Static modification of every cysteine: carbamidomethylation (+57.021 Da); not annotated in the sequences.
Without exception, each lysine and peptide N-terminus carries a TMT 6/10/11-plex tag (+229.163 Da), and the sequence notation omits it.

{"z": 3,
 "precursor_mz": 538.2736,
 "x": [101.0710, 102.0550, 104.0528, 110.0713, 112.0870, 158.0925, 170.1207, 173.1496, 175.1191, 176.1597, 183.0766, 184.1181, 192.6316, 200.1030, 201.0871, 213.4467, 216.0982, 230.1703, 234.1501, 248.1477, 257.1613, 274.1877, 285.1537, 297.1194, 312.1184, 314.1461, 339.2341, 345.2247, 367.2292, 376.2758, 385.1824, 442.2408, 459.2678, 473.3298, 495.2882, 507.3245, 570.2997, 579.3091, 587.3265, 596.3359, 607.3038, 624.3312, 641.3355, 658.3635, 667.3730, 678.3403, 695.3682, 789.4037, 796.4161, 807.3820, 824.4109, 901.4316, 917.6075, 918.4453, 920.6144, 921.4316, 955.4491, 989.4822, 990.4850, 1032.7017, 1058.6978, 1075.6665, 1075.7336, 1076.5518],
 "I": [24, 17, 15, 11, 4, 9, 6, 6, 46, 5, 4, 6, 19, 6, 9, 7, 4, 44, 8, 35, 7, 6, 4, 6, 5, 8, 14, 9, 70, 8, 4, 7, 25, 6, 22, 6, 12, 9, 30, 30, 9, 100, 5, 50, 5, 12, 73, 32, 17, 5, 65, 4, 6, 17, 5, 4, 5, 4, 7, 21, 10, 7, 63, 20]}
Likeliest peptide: HQEAEMAQNAVR, probability 0.99
Modifications: only the fixed ones
Chemical formula: C63[13C]4H110N21[15N]O22S
Calculated mass: 1611.7990 Da
Precursor error: -0.0 ppm
Bond coverage: 11 of 11
Protein: Catenin beta-1 (CTNNB1, P35222)
Location: 475-486
Species: Homo sapiens
Order not fixed by the main ion series: none
Peak annotations: 175.1191: y1 +R; 274.1877: y2 +V; 345.2247: y3 +A; 459.2678: y4 +N; 587.3265: y5 +Q; 658.3635: y6 +A; 789.4037: y7 +M; 918.4453: y8 +E; 989.4822: y9 +A; 367.2292: b1 +H; 184.1181: b1++; 495.2882: b2 +Q; 248.1477: b2++; 624.3312: b3 +E; 695.3682: b4 +A; 824.4109: b5 +E; 955.4491: b6 +M; 158.0925: y1-NH3; 257.1613: y2-NH3; 442.2408: y4-NH3; 570.2997: y5-NH3; 641.3355: y6-NH3; 607.3038: b3-NH3; 678.3403: b4-NH3; 807.3820: b5-NH3; 339.2341: a1; 596.3359: a3; 667.3730: a4; 796.4161: a5; 183.0766: int. EA-H2O; 200.1030: int. AQ; 201.0871: int. EA; 285.1537: int. NAV; 314.1461: int. AQN; 385.1824: int. AQNA; 101.0710: imm. Q; 102.0550: imm. E; 104.0528: imm. M; 110.0713: imm. H; 112.0870: imm. R-NH3; 230.1703: cleaved tag

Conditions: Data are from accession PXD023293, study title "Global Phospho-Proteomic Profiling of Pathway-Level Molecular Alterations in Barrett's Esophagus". Organism: Homo sapiens. Sample conditions: material: esophageal biopsy; multiplexed: Barrett's esophagus, paired adjacent normal and non-Barrett's control biopsies. The proteins underwent trypsin digestion. The mass spectrometer used for acquisition was Q Exactive HF-X. Note that fragments of known charge are reported as if singly charged.